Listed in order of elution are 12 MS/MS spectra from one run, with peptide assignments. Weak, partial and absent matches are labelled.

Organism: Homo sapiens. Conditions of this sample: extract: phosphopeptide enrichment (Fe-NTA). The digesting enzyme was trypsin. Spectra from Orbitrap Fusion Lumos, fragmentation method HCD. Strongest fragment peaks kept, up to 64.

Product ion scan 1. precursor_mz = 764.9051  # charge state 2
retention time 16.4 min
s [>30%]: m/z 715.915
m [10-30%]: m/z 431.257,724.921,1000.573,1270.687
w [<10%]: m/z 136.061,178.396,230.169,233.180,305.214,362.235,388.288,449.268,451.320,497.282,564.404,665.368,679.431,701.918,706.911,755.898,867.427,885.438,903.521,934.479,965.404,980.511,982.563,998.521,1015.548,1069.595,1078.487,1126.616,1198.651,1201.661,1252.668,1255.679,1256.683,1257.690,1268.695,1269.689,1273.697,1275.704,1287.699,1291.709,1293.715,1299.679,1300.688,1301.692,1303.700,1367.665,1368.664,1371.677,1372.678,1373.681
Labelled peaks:
- 451.320: y1 +K(+304.21)
- 564.404: y2 +L
- 679.431: y3 +D
- 903.521: y5 +HS
- 1000.573: y6 +P
- 362.235: b1 +(+304.21)-G
- 965.404: b6
- 1078.487: b7 +L
- 982.563: y6-H2O
- 1069.595: y7-H3PO4
- 431.257: b2-H3PO4
- 665.368: b4-H3PO4
- 867.427: b6-H3PO4
- 980.511: b7-H3PO4
- 715.915: p-H3PO4^2
- 755.898: p-H2O^2
- 305.214: intact tag
Putative peptide: (+304.21)-GS(+79.97)PHSDLK(+304.21) 99%
PTMs: a TMTpro tag on the N-terminus, phosphorylation on S2 and a TMTpro tag on K8 | Theoretical neutral mass: 1527.7944 Da | Protein's organism: Homo sapiens | Residues whose order the peaks leave open: H4-S5

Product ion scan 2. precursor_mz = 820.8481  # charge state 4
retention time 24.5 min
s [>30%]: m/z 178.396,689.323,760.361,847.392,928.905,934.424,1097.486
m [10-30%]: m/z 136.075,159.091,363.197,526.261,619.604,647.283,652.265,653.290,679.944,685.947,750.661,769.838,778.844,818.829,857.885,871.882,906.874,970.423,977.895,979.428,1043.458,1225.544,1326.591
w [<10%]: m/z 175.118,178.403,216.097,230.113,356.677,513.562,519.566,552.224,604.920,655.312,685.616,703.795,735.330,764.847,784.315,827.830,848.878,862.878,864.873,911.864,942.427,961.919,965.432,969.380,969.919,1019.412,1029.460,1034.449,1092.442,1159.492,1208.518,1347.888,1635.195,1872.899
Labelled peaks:
- 175.118: y1 +R
- 363.197: y3 +TS
- 526.261: y4 +Y
- 689.323: y5 +Y
- 760.361: y6 +A
- 847.392: y7 +S
- 934.424: y8 +S
- 1097.486: y9 +Y
- 1225.544: y10 +Q
- 1326.591: y11 +T
- 647.283: b8^2
- 784.315: b10^2 +NC(+57.02)
- 827.830: b11^2 +S
- 552.224: b11^3
- 977.895: b13^2 +WN
- 652.265: b13^3
- 685.947: b14^3 +T
- 1092.442: b15^2 +Q
- 1208.518: y10-NH3
- 942.427: b6-H3PO4
- 655.312: b9-H3PO4^2
- 735.330: b10-H3PO4^2
- 778.844: b11-H3PO4^2
- 818.829: b11-H2O^2
- 871.882: b12-H3PO4^2
- 911.864: b12-H2O^2
- 928.905: b13-H3PO4^2
- 969.380: b13-NH3^2
- 979.428: b14-H3PO4^2
- 1019.412: b14-H2O^2
- 1043.458: b15-H3PO4^2
- 216.097: int NT
- 230.113: int TQ
- 136.075: imm. Y
- 159.091: imm. W
Putative peptide: (+304.21)-S(+79.97)HSDNDRPNC(+57.02)SWNTQYSSAYYTSR 75% / (+304.21)-SHS(+79.97)DNDRPNC(+57.02)SWNTQYSSAYYTSR 20%
Positional isomers that this scan does not fully resolve.
Protein's organism: Homo sapiens

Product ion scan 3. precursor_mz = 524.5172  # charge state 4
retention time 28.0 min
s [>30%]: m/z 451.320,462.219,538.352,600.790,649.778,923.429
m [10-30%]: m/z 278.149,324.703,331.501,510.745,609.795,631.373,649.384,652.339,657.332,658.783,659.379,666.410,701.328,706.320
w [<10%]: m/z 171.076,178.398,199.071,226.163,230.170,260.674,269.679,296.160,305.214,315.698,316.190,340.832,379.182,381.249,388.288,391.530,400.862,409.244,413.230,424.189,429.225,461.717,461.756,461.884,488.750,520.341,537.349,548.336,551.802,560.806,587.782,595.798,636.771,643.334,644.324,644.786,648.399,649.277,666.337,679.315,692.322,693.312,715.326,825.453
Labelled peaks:
- 451.320: y1 +K(+304.21)
- 226.163: y1^2
- 538.352: y2 +S
- 269.679: y2^2
- 666.410: y3 +Q
- 379.182: b3^2 +(+304.21)-ERS(+79.97)
- 658.783: b8^2
- 715.326: b9^2 +I
- 520.341: y2-H2O
- 260.674: y2-H2O^2
- 648.399: y3-H2O
- 649.384: y3-NH3
- 324.703: y3-H2O^2
- 381.249: y4-H2O^2
- 659.379: b3-H3PO4
- 923.429: b5-H3PO4
- 462.219: b5-H3PO4^2
- 510.745: b6-H3PO4^2
- 609.795: b8-H3PO4^2
- 649.778: b8-H2O^2
- 666.337: b9-H3PO4^2
- 706.320: b9-H2O^2
- 278.149: int PPT-H2O
- 296.160: int PPT
- 409.244: int PPTI
- 305.214: intact tag
Putative peptide: (+304.21)-ERS(+79.97)PS(+79.97)PPTIQSK(+304.21) 99%
PTMs: a TMTpro tag on the N-terminus, phosphorylation on S3, phosphorylation on S5 and a TMTpro tag on K12 | Theoretical neutral mass: 2094.0409 Da | Protein's organism: Homo sapiens | Residues whose order the peaks leave open: E1-S3, P4-T8

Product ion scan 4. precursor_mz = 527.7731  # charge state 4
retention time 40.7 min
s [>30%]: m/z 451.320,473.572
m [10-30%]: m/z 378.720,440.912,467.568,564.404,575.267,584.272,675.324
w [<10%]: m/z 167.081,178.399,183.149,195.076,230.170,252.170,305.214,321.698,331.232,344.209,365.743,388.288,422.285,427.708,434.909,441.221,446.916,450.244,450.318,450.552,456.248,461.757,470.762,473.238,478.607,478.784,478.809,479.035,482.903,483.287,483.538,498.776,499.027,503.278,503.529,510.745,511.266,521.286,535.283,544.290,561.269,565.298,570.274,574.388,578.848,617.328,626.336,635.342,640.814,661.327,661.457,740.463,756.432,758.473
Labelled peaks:
- 451.320: y1 +K(+304.21)
- 564.404: y2 +I
- 661.457: y3 +P
- 331.232: y3^2
- 344.209: b3^2 +(+304.21)-RPE
- 427.708: b4^2 +S(+79.97)
- 584.272: b7^2 +PSE
- 640.814: b8^2 +I
- 365.743: y4-H3PO4^2
- 422.285: y5-H3PO4^2
- 578.848: y8-H3PO4^2
- 756.432: b4-H3PO4
- 378.720: b4-H3PO4^2
- 470.762: b6-H3PO4^2
- 510.745: b6-H2O^2
- 535.283: b7-H3PO4^2
- 575.267: b7-H2O^2
- 675.324: b9-H3PO4^2
- 503.278: p-H3PO4^4
- 305.214: intact tag
- 503.529: p-H3PO4^4 iso1
Putative peptide: (+304.21)-RPES(+79.97)PSEIS(+79.97)PIK(+304.21) 99%
PTMs: a TMTpro tag on the N-terminus, phosphorylation on S4, phosphorylation on S9 and a TMTpro tag on K12 | Theoretical neutral mass: 2107.0613 Da | Protein's organism: Homo sapiens | Residues whose order the peaks leave open: R1-E3, P5-E7

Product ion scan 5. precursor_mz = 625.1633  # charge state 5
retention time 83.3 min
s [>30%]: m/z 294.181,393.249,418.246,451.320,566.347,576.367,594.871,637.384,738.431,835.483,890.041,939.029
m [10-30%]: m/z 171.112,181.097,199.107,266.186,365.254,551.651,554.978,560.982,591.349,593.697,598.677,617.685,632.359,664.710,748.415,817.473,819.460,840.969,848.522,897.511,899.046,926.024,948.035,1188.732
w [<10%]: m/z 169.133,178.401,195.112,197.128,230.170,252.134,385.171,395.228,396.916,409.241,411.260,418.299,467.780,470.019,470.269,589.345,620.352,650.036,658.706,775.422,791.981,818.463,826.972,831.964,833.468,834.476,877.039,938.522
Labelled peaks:
- 451.320: y1 +K(+304.21)
- 566.347: y2 +D
- 637.384: y3 +A
- 738.431: y4 +T
- 835.483: y5 +P
- 418.246: y5^2
- 467.780: y6^2 +V
- 840.969: b9^2
- 560.982: b9^3
- 897.511: b10^2 +L
- 598.677: b10^3
- 948.035: b11^2 +T
- 632.359: b11^3
- 664.710: b12^3 +P
- 620.352: y3-NH3
- 817.473: y5-H2O
- 818.463: y5-NH3
- 409.241: y5-H2O^2
- 1188.732: b5-H3PO4
- 594.871: b5-H3PO4^2
- 775.422: b8-H2O^2
- 791.981: b9-H3PO4^2
- 831.964: b9-H2O^2
- 848.522: b10-H3PO4^2
- 899.046: b11-H3PO4^2
- 939.029: b11-H2O^2
- 169.133: int PV-CO
- 171.112: int TP-CO
- 181.097: int TP-H2O
- 195.112: int PP
- 197.128: int PV
- 199.107: int TP
- 294.181: int PPV
- 385.171: int PTAD
- 393.249: int PPVV
- 395.228: int PPSI
- 411.260: int PSIL
- 591.349: int PPVVPT
Putative peptide: (+304.21)-K(+304.21)RPES(+79.97)PPSILTPPVVPTADK(+304.21) 99%
PTMs: a TMTpro tag on the N-terminus, a TMTpro tag on K1, phosphorylation on S5 and a TMTpro tag on K20 | Theoretical neutral mass: 3120.7770 Da | Protein's organism: Homo sapiens | Residues whose order the peaks leave open: K1-I9, P13-V14

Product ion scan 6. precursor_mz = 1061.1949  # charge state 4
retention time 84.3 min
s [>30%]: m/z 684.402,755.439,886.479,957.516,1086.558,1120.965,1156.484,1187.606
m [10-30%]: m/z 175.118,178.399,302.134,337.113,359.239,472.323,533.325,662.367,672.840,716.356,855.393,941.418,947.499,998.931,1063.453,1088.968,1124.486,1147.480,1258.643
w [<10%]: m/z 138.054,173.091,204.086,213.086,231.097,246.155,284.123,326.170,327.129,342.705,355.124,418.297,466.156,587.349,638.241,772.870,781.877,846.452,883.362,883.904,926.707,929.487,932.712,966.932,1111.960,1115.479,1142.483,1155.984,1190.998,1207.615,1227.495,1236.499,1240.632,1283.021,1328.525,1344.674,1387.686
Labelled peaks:
- 175.118: y1 +R
- 246.155: y2 +A
- 359.239: y3 +L
- 472.323: y4 +I
- 587.349: y5 +D
- 684.402: y6 +P
- 342.705: y6^2
- 755.439: y7 +A
- 886.479: y8 +M
- 957.516: y9 +A
- 1086.558: y10 +E
- 1187.606: y11 +T
- 1258.643: y12 +A
- 1387.686: y13 +E
- 418.297: b1 +(+304.21)-I
- 533.325: b2 +D
- 662.367: b3 +E
- 846.452: b5 +PS
- 947.499: b6 +T
- 1207.615: b8 +PY
- 1344.674: b9 +H
- 672.840: b9^2
- 716.356: b10^2 +S
- 781.877: b11^2 +M
- 855.393: b12^2 +M(+15.99)
- 883.904: b13^2 +G
- 941.418: b14^2 +D
- 998.931: b15^2 +D
- 1063.453: b16^2 +E
- 1120.965: b17^2 +D
- 1156.484: b18^2 +A
- 1236.499: b19^2 +C(+57.02)
- 1240.632: y12-H2O
- 929.487: b6-H2O
- 772.870: b11-H2O^2
- 1111.960: b17-H2O^2
- 1147.480: b18-H2O^2
- 1227.495: b19-H2O^2
- 1328.525: b21-H3PO4^2
- 173.091: int AT
- 213.086: int PD
- 231.097: int TE
- 284.123: int APD
- 302.134: int TEA
- 326.170: int PDI
Putative peptide: (+304.21)-IDEPSTPYHSMM(+15.99)GDDEDAC(+57.02)S(+79.97)DTEATEAMAPDILAR 65% / (+304.21)-IDEPSTPYHSMM(+15.99)GDDEDAC(+57.02)SDT(+79.97)EATEAMAPDILAR 20% / (+304.21)-IDEPSTPYHSM(+15.99)MGDDEDAC(+57.02)S(+79.97)DTEATEAMAPDILAR 10%
Positional isomers that this scan does not fully resolve.
Protein's organism: Homo sapiens

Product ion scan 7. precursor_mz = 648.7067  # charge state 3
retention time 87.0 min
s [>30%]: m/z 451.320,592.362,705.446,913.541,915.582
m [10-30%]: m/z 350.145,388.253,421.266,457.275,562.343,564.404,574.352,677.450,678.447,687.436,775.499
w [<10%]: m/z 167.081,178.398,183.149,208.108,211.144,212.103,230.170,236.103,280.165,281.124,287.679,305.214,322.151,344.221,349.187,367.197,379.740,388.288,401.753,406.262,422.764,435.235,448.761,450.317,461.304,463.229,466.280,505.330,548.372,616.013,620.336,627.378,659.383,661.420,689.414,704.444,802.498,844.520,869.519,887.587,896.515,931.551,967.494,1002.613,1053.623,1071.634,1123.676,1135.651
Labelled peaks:
- 451.320: y1 +K(+304.21)
- 564.404: y2 +I
- 678.447: y3 +N
- 775.499: y4 +P
- 388.253: y4^2
- 620.336: y8^2
- 406.262: b1 +(+304.21)-T
- 505.330: b2 +V
- 592.362: b3 +S
- 705.446: b4 +L
- 802.498: b5 +P
- 915.582: b6 +L
- 1002.613: b7 +S
- 661.420: y3-NH3
- 379.740: y4-NH3^2
- 844.520: y5-H3PO4
- 422.764: y5-H3PO4^2
- 931.551: y6-H3PO4
- 466.280: y6-H3PO4^2
- 574.352: b3-H2O
- 687.436: b4-H2O
- 1071.634: b8-H3PO4
- 677.450: a4
- 887.587: a6
- 183.149: int LP-CO
- 211.144: int LP
- 212.103: int PN
- 305.214: intact tag
Putative peptide: (+304.21)-TVSLPLSS(+79.97)PNIK(+304.21) 99%
PTMs: a TMTpro tag on the N-terminus, phosphorylation on S8 and a TMTpro tag on K12 | Theoretical neutral mass: 1943.0990 Da | Protein's organism: Homo sapiens | Residues whose order the peaks leave open: none

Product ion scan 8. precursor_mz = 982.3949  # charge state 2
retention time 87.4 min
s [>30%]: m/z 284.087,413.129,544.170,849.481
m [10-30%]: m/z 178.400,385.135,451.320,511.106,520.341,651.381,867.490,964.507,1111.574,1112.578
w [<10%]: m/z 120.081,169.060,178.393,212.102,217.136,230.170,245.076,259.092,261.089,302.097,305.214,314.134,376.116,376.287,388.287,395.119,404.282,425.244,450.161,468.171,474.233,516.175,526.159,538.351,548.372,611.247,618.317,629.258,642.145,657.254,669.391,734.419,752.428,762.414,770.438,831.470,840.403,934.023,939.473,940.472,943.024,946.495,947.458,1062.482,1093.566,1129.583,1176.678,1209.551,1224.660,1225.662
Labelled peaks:
- 451.320: y1 +K(+304.21)
- 618.317: y2 +S(+79.97)
- 947.458: y5 +PTM
- 1062.482: y6 +D
- 1209.551: y7 +F
- 511.106: b4
- 642.145: b5 +M
- 520.341: y2-H3PO4
- 651.381: y3-H3PO4
- 752.428: y4-H3PO4
- 849.481: y5-H3PO4
- 964.507: y6-H3PO4
- 1111.574: y7-H3PO4
- 1224.660: y8-H3PO4
- 169.060: b2-H3PO4
- 284.087: b3-H3PO4
- 413.129: b4-H3PO4
- 544.170: b5-H3PO4
- 657.254: b6-H3PO4
- 245.076: int DE
- 261.089: int EM
- 302.097: int GDE
- 314.134: int DPT
- 376.116: int DEM
- 120.081: imm. F
- 305.214: intact tag
- 1112.578: y7-H3PO4 iso1
- 1225.662: y8-H3PO4 iso1
Putative peptide: (+42.01)-S(+79.97)GDEMIFDPTMS(+79.97)K(+304.21) 60% / (+42.01)-S(+79.97)GDEMIFDPT(+79.97)MSK(+304.21) 40%
Positional isomers that this scan does not fully resolve.
Protein's organism: Homo sapiens

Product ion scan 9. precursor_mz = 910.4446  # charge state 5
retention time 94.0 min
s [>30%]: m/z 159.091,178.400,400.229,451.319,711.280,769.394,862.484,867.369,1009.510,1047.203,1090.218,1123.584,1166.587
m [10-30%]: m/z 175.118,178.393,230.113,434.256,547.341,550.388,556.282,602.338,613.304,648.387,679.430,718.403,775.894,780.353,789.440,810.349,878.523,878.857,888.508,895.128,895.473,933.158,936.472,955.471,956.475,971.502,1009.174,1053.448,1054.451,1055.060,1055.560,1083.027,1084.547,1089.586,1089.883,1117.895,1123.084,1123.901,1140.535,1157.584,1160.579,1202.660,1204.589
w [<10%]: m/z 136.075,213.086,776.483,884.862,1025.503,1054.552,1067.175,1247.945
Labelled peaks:
- 175.118: y1 +R
- 400.229: y3 +PQ
- 711.280: y6 +GSS(+79.97)
- 810.349: y7 +V
- 867.369: y8 +G
- 1053.448: y9 +W
- 434.256: b1 +(+304.21)-E
- 547.341: b2 +L
- 648.387: b3 +T
- 862.484: b5 +VD
- 1202.660: b9
- 1054.552: b17^2
- 1123.084: b18^2 +H
- 556.282: y5-H3PO4
- 613.304: y6-H3PO4
- 769.394: y8-H3PO4
- 955.471: y9-H3PO4
- 159.091: imm. W
- 956.475: y9-H3PO4 iso1
- 1055.060: b17^2 iso1
- 1055.560: b17^2 iso2
- 1123.584: b18^2 iso1
Putative peptide: (+304.21)-ELTVDPTAAGDVRPIMHHPPNQIDDLETQWGVGSS(+79.97)PQR 75% / (+304.21)-ELTVDPTAAGDVRPIMHHPPNQIDDLETQWGVGS(+79.97)SPQR 10%
Positional isomers that this scan does not fully resolve.
Protein's organism: Homo sapiens

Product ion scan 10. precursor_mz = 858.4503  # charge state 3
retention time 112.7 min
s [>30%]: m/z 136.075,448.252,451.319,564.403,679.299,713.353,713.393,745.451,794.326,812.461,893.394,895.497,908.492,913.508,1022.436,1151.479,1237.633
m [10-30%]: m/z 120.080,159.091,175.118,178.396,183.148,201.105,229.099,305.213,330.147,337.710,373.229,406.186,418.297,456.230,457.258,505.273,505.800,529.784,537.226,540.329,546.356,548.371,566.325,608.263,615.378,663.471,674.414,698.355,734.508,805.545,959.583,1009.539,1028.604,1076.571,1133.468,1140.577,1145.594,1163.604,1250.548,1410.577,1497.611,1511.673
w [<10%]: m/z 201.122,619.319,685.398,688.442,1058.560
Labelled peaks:
- 175.118: y1 +R
- 456.230: y4 +GSH
- 698.355: y6 +LE
- 908.492: y8 +PI
- 1009.539: y9 +T
- 505.273: y9^2
- 1140.577: y10 +M
- 1237.633: y11 +P
- 619.319: y11^2
- 418.297: b1 +(+304.21)-I
- 546.356: b2 +Q
- 674.414: b3 +Q
- 745.451: b4 +A
- 959.583: b6 +LT
- 1028.604: b7-H3PO4
- 330.147: int PMT
- 305.213: intact tag
Putative peptide: (+304.21)-IQQALTS(+79.97)PLPMTPILEGSHR 85% / anything else 15%
PTMs: a TMTpro tag on the N-terminus and phosphorylation on S7 | Theoretical neutral mass: 2572.3409 Da | Protein's organism: Homo sapiens | Residues whose order the peaks leave open: L5-T6, S7-L9, P13-I14, L15-E16, G17-H19

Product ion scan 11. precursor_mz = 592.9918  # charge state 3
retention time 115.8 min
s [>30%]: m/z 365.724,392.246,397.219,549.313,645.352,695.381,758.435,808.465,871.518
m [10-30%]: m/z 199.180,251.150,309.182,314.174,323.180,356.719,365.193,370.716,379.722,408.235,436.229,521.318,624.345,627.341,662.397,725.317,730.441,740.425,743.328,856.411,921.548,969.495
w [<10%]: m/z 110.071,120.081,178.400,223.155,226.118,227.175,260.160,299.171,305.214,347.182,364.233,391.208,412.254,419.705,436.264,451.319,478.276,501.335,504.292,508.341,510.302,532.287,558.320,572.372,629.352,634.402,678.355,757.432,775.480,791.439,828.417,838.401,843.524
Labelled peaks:
- 260.160: y2 +LQ
- 397.219: y3 +H
- 510.302: y4 +L
- 624.345: y5 +N
- 695.381: y6 +A
- 808.465: y7 +I
- 921.548: y8 +L
- 392.246: b1 +(+304.21)-S
- 743.328: b4 +PS(+79.97)S
- 856.411: b5 +L
- 969.495: b6 +L
- 678.355: y6-NH3
- 791.439: y7-NH3
- 558.320: b3-H3PO4
- 645.352: b4-H3PO4
- 725.317: b4-H2O
- 758.435: b5-H3PO4
- 838.401: b5-H2O
- 871.518: b6-H3PO4
- 828.417: a5
- 199.180: int LL-CO
- 223.155: int LH-CO
- 227.175: int LL
- 251.150: int LH
- 299.171: int IAN
- 364.233: int LHL
- 365.193: int NLH
- 412.254: int LIAN
- 436.229: int ANLH
- 478.276: int NLHL
- 110.071: imm. H
- 305.214: intact tag
Putative peptide: (+304.21)-SPS(+79.97)SLLIANLHLQ 95%
PTMs: a TMTpro tag on the N-terminus and phosphorylation on S3 | Theoretical neutral mass: 1775.9507 Da | Protein's organism: Homo sapiens | Residues whose order the peaks leave open: P2-S4, L12-Q13

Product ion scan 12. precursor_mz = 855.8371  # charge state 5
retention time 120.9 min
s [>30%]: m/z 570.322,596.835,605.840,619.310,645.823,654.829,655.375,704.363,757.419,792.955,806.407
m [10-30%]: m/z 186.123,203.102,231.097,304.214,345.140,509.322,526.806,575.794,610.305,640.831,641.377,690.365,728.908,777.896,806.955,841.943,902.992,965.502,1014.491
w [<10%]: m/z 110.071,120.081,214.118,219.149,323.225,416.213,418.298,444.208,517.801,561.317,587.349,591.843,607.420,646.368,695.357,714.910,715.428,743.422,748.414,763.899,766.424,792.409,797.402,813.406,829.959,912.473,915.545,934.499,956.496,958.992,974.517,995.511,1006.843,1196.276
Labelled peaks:
- 607.420: y2 +K(+304.21)R
- 304.214: y2^2
- 509.322: y6^2
- 1014.491: y15^2
- 748.414: b4
- 587.349: y8-H3PO4^2
- 965.502: y15-H3PO4^2
- 110.071: imm. H
- 120.081: imm. F
Putative peptide: (+304.21)-TENVFVDEPLIHATTYIPLMDNADSS(+79.97)PVVDK(+304.21)R 40% / (+304.21)-TENVFVDEPLIHATTYIPLMDNADS(+79.97)SPVVDK(+304.21)R 15% / anything else 45%
Positional isomers that this scan does not fully resolve.